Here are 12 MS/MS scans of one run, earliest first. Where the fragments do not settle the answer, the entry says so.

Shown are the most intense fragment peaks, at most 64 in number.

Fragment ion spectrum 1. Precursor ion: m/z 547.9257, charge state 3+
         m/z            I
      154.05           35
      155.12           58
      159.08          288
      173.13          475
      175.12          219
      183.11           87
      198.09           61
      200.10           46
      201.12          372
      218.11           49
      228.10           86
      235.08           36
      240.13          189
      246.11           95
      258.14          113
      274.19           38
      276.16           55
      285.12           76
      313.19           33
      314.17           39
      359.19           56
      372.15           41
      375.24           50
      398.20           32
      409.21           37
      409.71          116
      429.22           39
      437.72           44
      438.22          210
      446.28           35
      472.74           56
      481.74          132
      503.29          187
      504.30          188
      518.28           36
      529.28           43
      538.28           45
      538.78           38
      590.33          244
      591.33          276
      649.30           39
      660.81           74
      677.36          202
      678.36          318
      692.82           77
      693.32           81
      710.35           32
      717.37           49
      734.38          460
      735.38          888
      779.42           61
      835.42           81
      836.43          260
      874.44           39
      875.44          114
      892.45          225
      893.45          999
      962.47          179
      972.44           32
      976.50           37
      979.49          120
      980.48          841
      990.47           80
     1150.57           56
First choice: SAVSM(ox)SSSNKELEEK - 80%
Peaks accounted for: 276.16 (y2 +EK) | 518.28 (y4 +LE) | 976.50 (y8) | 1150.57 (y10 +SS) | 649.30 (y11^2+ +M(ox)) | 692.82 (y12^2+ +S) | 159.08 (b2 +SA) | 258.14 (b3 +V) | 240.13 (b3-18) | 693.32 (y12^2+ 13C)

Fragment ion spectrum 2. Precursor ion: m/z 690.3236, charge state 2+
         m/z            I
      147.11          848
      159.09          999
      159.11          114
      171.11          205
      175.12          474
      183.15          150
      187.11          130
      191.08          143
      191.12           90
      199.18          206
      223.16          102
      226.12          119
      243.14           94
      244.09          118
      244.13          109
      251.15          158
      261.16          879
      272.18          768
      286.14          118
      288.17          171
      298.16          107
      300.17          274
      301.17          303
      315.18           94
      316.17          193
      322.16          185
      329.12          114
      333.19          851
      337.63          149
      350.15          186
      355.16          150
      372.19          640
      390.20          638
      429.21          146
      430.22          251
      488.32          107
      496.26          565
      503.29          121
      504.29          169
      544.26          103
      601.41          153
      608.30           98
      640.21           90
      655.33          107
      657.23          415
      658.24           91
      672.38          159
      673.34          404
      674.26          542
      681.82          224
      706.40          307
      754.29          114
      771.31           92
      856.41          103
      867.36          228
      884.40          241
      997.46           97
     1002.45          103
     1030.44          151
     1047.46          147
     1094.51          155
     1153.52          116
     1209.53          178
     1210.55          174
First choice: (ac)-KDC(cam)NNPIYWK - 90%
Formula: C62H90N16O18S
Theoretical neutral mass: 1378.6340 Da
Backbone bonds with an ion: 7 of 9
Source protein: Uncharacterized protein (A0A8R2HNS8)
Protein's organism: Bombyx mori
Order not shown by the fragments: C3-N5
Peaks accounted for: 147.11 (y1 +K) | 333.19 (y2 +W) | 496.26 (y3 +Y) | 706.40 (y5 +PI) | 1094.51 (y8 +C(cam)NN) | 1209.53 (y9 +D) | 171.11 (b1 +(ac)-K) | 286.14 (b2 +D) | 674.26 (b5 +C(cam)NN) | 337.63 (b5^2+) | 771.31 (b6 +P) | 884.40 (b7 +I) | 1047.46 (b8 +Y) | 315.18 (y2-18) | 316.17 (y2-17) | 657.23 (b5-17) | 329.12 (b5-17^2+) | 754.29 (b6-17) | 867.36 (b7-17) | 1030.44 (b8-17) | 681.82 (precursor-17^2+) | 322.16 (internal-YW-28) | 350.15 (internal-YW) | 159.09 (immonium W)

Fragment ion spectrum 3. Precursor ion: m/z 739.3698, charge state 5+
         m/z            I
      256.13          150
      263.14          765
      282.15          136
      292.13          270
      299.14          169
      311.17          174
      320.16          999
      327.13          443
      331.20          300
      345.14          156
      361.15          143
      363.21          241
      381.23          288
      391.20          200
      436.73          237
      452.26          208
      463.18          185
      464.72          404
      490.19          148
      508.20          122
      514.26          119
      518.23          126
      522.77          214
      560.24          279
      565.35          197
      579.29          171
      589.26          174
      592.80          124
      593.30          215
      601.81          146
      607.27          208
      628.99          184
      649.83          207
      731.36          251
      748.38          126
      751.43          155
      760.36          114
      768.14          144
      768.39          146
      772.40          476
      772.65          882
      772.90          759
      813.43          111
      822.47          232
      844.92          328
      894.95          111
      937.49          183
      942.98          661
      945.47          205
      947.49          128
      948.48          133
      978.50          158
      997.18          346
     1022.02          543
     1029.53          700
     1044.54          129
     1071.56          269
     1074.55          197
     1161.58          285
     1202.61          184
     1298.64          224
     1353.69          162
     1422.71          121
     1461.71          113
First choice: VYGASEPPSYDLSK(cam)VSAPVNLYHSHDAWLAHPK - 60%; else VYGASEPPSYD(cam)LSKVSAPVNLYHSHDAWLAHPK - 5%
The peaks do not settle the modification site.
Peaks accounted for (best match): 381.23 (y3 +HPK) | 452.26 (y4 +A) | 565.35 (y5 +L) | 751.43 (y6 +W) | 822.47 (y7 +A) | 937.49 (y8 +D) | 1074.55 (y9 +H) | 1161.58 (y10 +S) | 1298.64 (y11 +H) | 649.83 (y11^2+) | 1461.71 (y12 +Y) | 731.36 (y12^2+) | 844.92 (y14^2+ +NL) | 942.98 (y16^2+ +PV) | 628.99 (y16^3+) | 978.50 (y17^2+ +A) | 1022.02 (y18^2+ +S) | 1071.56 (y19^2+ +V) | 997.18 (y26^3+) | 1029.53 (y27^3+ +P) | 263.14 (b2 +VY) | 320.16 (b3 +G) | 391.20 (b4 +A) | 607.27 (b6 +SE) | 589.26 (b6-18) | 363.21 (a4) | 256.13 (internal-SAP) | 282.15 (internal-PPS) | 292.13 (internal-YGA) | 311.17 (internal-PVN) | 345.14 (internal-GASE) | 463.18 (internal-PSYD) | 560.24 (internal-PPSYD)

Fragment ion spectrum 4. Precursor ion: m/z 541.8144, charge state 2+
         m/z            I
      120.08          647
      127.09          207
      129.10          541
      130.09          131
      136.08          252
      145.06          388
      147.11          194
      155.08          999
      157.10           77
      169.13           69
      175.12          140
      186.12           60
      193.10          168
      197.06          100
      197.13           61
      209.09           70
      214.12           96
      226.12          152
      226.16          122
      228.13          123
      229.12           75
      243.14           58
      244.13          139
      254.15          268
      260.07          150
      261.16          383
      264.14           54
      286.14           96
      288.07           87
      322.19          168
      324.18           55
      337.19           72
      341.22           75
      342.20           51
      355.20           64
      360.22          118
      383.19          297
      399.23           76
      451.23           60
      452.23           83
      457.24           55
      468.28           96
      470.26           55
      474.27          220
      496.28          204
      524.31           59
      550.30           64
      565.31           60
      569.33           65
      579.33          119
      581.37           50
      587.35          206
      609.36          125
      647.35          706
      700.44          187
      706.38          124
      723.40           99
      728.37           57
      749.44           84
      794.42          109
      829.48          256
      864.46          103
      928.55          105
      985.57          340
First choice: PGVELLNVNK - 99%
Formula: C48H83N13O15
Theoretical neutral mass: 1081.6132 Da
Backbone bonds with an ion: 9 of 9
Order not shown by the fragments: none
Peaks accounted for: 147.11 (y1 +K) | 261.16 (y2 +N) | 360.22 (y3 +V) | 474.27 (y4 +N) | 587.35 (y5 +L) | 700.44 (y6 +L) | 829.48 (y7 +E) | 928.55 (y8 +V) | 985.57 (y9 +G) | 155.08 (b2 +PG) | 254.15 (b3 +V) | 383.19 (b4 +E) | 496.28 (b5 +L) | 609.36 (b6 +L) | 723.40 (b7 +N) | 129.10 (y1-18) | 130.09 (y1-17) | 244.13 (y2-17) | 457.24 (y4-17) | 706.38 (b7-17) | 127.09 (a2) | 226.16 (a3) | 355.20 (a4) | 468.28 (a5) | 581.37 (a6) | 157.10 (internal-GV) | 186.12 (internal-NV-28) | 214.12 (internal-NV) | 228.13 (internal-LN) | 229.12 (internal-VE) | 243.14 (internal-EL) | 286.14 (internal-GVE) | 341.22 (internal-LLN) | 342.20 (internal-VEL) | 399.23 (internal-GVEL) | 470.26 (internal-ELLN)

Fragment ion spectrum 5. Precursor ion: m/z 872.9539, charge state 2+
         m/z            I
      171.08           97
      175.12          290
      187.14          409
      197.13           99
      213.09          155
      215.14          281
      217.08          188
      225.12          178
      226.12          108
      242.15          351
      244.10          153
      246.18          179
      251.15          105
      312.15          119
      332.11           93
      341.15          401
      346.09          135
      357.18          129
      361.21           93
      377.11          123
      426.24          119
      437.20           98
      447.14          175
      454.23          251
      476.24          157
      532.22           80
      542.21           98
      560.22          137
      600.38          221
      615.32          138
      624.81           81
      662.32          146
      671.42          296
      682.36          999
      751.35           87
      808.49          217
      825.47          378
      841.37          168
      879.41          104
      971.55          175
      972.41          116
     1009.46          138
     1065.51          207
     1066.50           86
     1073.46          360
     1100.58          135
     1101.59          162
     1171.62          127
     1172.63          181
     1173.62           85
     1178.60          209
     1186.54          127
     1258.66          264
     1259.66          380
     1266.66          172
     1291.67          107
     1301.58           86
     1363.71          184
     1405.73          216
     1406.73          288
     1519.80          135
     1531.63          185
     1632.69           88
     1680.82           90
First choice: (+26)-QADIILSVETTESNAK - 40%
Peaks accounted for: 879.41 (y8) | 1065.51 (y10 +SV) | 1178.60 (y11 +L) | 1291.67 (y12 +I) | 1519.80 (y14 +DI) | 226.12 (b2 +(+26)-QA) | 341.15 (b3 +D) | 454.23 (b4 +I) | 437.20 (b4-17) | 426.24 (a4)

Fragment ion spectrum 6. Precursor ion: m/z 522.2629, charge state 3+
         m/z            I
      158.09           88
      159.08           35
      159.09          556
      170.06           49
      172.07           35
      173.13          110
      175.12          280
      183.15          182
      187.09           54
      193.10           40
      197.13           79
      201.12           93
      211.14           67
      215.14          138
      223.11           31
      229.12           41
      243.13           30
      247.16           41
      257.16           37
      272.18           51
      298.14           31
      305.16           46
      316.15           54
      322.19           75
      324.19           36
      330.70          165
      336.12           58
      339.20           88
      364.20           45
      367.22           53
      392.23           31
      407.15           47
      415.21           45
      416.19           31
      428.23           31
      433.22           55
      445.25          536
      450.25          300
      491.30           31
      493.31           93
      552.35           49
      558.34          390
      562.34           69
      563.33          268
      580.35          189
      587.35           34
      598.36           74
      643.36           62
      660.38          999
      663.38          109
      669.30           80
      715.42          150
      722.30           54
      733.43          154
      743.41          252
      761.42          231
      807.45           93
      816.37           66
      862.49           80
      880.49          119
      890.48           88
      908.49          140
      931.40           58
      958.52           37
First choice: LSDAGYDVWLGNVR - 99%
Formula: C70H105N19O22
Theoretical neutral mass: 1563.7682 Da
Backbone bonds with an ion: 7 of 13
Source protein: Egg-specific protein (693022, Q17219)
Protein's organism: Bombyx mori
Order not shown by the fragments: L1-S2, A4-Y6, V8-W9, G11-V13
Peaks accounted for: 175.12 (y1 +R) | 445.25 (y4 +GNV) | 558.34 (y5 +L) | 958.52 (y8 +DVW) | 201.12 (b2 +LS) | 316.15 (b3 +D) | 722.30 (b7) | 158.09 (y1-17) | 257.16 (y2-17) | 428.23 (y4-17) | 364.20 (y6-17^2+) | 298.14 (b3-18) | 173.13 (a2) | 336.12 (internal-GYD) | 159.09 (immonium W)

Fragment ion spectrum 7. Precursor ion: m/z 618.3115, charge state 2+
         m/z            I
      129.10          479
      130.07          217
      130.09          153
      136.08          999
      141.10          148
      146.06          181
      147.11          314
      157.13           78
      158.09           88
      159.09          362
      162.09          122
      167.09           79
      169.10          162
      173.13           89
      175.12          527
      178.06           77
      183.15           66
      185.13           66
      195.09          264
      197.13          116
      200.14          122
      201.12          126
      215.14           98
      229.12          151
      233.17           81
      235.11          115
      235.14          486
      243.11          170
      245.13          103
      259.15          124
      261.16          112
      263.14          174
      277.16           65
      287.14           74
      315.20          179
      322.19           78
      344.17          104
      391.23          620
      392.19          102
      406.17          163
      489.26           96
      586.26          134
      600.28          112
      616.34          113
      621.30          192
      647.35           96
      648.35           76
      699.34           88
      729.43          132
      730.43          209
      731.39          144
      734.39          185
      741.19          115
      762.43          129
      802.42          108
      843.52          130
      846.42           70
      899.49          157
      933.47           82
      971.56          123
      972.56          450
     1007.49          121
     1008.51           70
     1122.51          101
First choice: IN(deam)SWLSMVER - 99%
Formula: C54H86N14O17S
Theoretical neutral mass: 1234.6016 Da
Backbone bonds with an ion: 5 of 9
Order not shown by the fragments: S3-W4, S6-E9
Peaks accounted for: 175.12 (y1 +R) | 621.30 (y5) | 734.39 (y6 +L) | 1007.49 (y8 +SW) | 1122.51 (y9 +N(deam)) | 229.12 (b2 +IN(deam)) | 158.09 (y1-17) | 201.12 (a2) | 159.09 (immonium W)

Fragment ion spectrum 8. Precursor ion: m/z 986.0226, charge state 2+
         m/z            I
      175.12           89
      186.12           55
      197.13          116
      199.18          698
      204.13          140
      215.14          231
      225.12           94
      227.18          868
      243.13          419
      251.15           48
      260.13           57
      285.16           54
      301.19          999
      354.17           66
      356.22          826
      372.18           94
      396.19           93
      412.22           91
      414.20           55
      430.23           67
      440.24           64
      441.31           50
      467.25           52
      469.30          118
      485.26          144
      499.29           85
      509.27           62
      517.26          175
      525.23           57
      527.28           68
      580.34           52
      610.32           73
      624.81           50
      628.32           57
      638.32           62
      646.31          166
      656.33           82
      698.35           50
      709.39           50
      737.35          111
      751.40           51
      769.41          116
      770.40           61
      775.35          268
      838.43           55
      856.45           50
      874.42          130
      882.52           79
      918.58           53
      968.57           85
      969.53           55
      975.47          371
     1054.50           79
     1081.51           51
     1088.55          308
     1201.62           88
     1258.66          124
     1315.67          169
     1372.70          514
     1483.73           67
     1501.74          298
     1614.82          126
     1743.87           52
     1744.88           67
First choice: LLELEGGGLLTVEESEPGK via the M+1 peak - 99%
Formula: C86H144N20O32
Theoretical neutral mass: 1969.0256 Da
Backbone bonds with an ion: 16 of 18
Source protein: Dipeptidyl peptidase 3 (101739960, A0A8R1WH64)
Protein's organism: Bombyx mori
Order not shown by the fragments: G18-K19
Peaks accounted for: 204.13 (y2 +GK) | 301.19 (y3 +P) | 430.23 (y4 +E) | 517.26 (y5 +S) | 646.31 (y6 +E) | 775.35 (y7 +E) | 874.42 (y8 +V) | 975.47 (y9 +T) | 1088.55 (y10 +L) | 1258.66 (y12 +GL) | 1315.67 (y13 +G) | 1372.70 (y14 +G) | 1501.74 (y15 +E) | 1614.82 (y16 +L) | 1743.87 (y17 +E) | 227.18 (b2 +LL) | 356.22 (b3 +E) | 469.30 (b4 +L) | 769.41 (b8) | 186.12 (y2-18) | 412.22 (y4-18) | 1483.73 (y15-18) | 751.40 (b8-18) | 199.18 (a2) | 441.31 (a4) | 197.13 (internal-LT-18) | 215.14 (internal-LT) | 225.12 (internal-LE-18) | 243.13 (internal-LE) | 285.16 (internal-GGGL) | 354.17 (internal-ELE-18) | 372.18 (internal-ELE) | 485.26 (internal-LELE) | 1744.88 (y17 13C)

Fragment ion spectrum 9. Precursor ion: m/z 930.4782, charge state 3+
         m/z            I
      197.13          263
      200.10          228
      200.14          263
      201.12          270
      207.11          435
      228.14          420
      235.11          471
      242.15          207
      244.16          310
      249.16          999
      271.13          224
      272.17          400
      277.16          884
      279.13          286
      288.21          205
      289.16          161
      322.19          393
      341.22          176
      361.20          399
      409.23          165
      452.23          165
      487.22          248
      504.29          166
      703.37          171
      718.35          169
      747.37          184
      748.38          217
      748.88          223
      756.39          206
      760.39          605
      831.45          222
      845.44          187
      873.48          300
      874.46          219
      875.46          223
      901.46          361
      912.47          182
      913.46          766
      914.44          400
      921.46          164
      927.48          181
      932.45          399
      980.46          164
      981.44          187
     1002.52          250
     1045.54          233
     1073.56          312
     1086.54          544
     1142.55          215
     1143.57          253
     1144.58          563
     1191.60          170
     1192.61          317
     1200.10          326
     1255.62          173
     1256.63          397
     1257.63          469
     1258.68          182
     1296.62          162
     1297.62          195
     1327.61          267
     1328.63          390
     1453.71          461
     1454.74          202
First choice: YLINISNNRN(deam)QEAIAAEIGFFHPR via the M+1 peak - 40%; else YLINISNN(deam)RNQEAIAAEIGFFHPR via the M+1 peak - 25%; else YLINISN(deam)NRNQEAIAAEIGFFHPR via the M+1 peak - 10%; else YLINISNNRNQ(deam)EAIAAEIGFFHPR via the M+1 peak - 10%
Peaks accounted for (best match): 272.17 (y2 +PR) | 409.23 (y3 +H) | 703.37 (y5 +FF) | 760.39 (y6 +G) | 873.48 (y7 +I) | 1002.52 (y8 +E) | 1073.56 (y9 +A) | 1144.58 (y10 +A) | 1086.54 (y19^2+) | 1200.10 (y21^2+ +NI) | 1256.63 (y22^2+ +I) | 277.16 (b2 +YL) | 504.29 (b4 +IN) | 1191.60 (y21-17^2+) | 249.16 (a2) | 341.22 (internal-LIN)

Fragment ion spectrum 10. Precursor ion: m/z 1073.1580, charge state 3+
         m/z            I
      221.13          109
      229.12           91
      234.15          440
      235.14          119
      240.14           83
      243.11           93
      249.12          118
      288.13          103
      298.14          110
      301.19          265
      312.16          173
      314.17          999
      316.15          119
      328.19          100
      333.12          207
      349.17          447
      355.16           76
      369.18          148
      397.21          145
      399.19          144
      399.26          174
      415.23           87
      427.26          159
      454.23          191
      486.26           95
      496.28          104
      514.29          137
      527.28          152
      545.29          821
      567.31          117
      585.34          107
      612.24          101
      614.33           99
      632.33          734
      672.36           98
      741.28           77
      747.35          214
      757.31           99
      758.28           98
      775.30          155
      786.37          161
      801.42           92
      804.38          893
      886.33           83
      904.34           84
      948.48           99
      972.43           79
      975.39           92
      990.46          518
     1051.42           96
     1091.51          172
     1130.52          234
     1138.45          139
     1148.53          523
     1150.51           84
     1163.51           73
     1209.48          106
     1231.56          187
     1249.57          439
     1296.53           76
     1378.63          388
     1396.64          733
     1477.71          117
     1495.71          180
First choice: no confident match

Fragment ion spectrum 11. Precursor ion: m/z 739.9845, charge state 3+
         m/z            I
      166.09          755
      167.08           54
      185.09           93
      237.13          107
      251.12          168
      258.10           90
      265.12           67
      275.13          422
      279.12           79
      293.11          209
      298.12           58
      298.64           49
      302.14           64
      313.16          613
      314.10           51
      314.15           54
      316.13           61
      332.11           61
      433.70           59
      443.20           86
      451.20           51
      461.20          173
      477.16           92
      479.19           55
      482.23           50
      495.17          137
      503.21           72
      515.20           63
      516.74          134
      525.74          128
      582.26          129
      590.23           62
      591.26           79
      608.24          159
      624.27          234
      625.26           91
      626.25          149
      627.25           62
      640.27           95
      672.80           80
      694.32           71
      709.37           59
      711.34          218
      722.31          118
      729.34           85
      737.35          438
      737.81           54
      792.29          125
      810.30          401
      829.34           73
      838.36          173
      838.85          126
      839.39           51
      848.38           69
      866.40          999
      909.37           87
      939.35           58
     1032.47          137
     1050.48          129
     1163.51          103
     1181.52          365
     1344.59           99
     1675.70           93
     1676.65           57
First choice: HHWYLEPSMYESDVMFF - 99%
Formula: C105H136N22O28S2
Theoretical neutral mass: 2216.9336 Da
Backbone bonds with an ion: 12 of 16
Order not shown by the fragments: E11-D13, V14-M15
Peaks accounted for: 166.09 (y1 +F) | 313.16 (y2 +F) | 275.13 (b2 +HH) | 461.20 (b3 +W) | 624.27 (b4 +Y) | 737.35 (b5 +L) | 866.40 (b6 +E) | 433.70 (b6^2+) | 482.23 (b7^2+ +P) | 1050.48 (b8 +S) | 525.74 (b8^2+) | 1181.52 (b9 +M) | 591.26 (b9^2+) | 1344.59 (b10 +Y) | 672.80 (b10^2+) | 1675.70 (b13 +ESD) | 443.20 (b3-18) | 848.38 (b6-18) | 1032.47 (b8-18) | 516.74 (b8-18^2+) | 1163.51 (b9-18) | 582.26 (b9-18^2+) | 829.34 (b13-18^2+) | 167.08 (internal-PS-18) | 185.09 (internal-PS) | 251.12 (internal-MF-28) | 265.12 (internal-YE-28) | 279.12 (internal-MF) | 293.11 (internal-YE) | 298.12 (internal-PSM-18) | 302.14 (internal-SDV) | 314.10 (internal-ESD-18) | 316.13 (internal-PSM) | 332.11 (internal-ESD) | 495.17 (internal-YESD) | 608.24 (internal-PSMYE)

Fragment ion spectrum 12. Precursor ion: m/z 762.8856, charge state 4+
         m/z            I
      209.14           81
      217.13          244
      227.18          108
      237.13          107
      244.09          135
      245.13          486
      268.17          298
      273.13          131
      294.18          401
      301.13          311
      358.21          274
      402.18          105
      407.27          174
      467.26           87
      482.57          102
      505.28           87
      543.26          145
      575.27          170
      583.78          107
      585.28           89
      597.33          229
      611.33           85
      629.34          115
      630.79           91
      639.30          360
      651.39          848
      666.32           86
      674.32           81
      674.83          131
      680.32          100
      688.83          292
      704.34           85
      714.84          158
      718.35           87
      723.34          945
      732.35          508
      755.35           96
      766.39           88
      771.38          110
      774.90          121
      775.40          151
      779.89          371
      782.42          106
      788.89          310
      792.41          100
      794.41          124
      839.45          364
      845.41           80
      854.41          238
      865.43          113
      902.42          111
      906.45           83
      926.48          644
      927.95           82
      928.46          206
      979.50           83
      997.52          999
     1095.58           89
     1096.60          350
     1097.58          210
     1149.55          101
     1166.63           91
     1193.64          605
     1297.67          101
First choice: HYTKVYNQDQVSIMFPVASGMPFIFK via the M+1 peak - 99%
Formula: C143H211N33O37S2
Theoretical neutral mass: 3046.5085 Da
Backbone bonds with an ion: 20 of 25
Order not shown by the fragments: H1-Y2, K4-V5, Q8-D9, P22-F23, F25-K26
Peaks accounted for: 294.18 (y2 +FK) | 407.27 (y3 +I) | 651.39 (y5 +PF) | 782.42 (y6 +M) | 839.45 (y7 +G) | 926.48 (y8 +S) | 997.52 (y9 +A) | 1096.60 (y10 +V) | 1193.64 (y11 +P) | 597.33 (y11^2+) | 301.13 (b2 +HY) | 402.18 (b3 +T) | 629.34 (b5 +KV) | 792.41 (b6 +Y) | 906.45 (b7 +N) | 575.27 (b9^2+ +QD) | 639.30 (b10^2+ +Q) | 688.83 (b11^2+ +V) | 732.35 (b12^2+ +S) | 788.89 (b13^2+ +I) | 854.41 (b14^2+ +M) | 927.95 (b15^2+ +F) | 979.50 (y9-18) | 611.33 (b5-18) | 630.79 (b10-17^2+) | 680.32 (b11-17^2+) | 723.34 (b12-18^2+) | 779.89 (b13-18^2+) | 845.41 (b14-18^2+) | 273.13 (a2) | 217.13 (internal-FP-28) | 244.09 (internal-QD) | 245.13 (internal-FP) | 268.17 (internal-PVA) | 358.21 (internal-PFI) | 505.28 (internal-KVYN) | 543.26 (internal-PVASGM)

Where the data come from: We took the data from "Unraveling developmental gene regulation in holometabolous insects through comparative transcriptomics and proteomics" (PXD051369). The sample material stems from Bombyx mori. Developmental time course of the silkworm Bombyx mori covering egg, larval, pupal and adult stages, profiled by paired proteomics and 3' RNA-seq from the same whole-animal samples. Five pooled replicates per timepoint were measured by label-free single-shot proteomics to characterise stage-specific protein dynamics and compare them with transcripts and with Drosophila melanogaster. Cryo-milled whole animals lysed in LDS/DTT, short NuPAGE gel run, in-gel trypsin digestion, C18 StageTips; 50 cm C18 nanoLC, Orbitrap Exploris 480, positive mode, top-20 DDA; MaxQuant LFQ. Conditions of this sample: material: whole animal; time: egg, freshly laid (white); stage: egg. Digested with trypsin. MS instrument: Orbitrap Exploris 480 | fragmentation: HCD.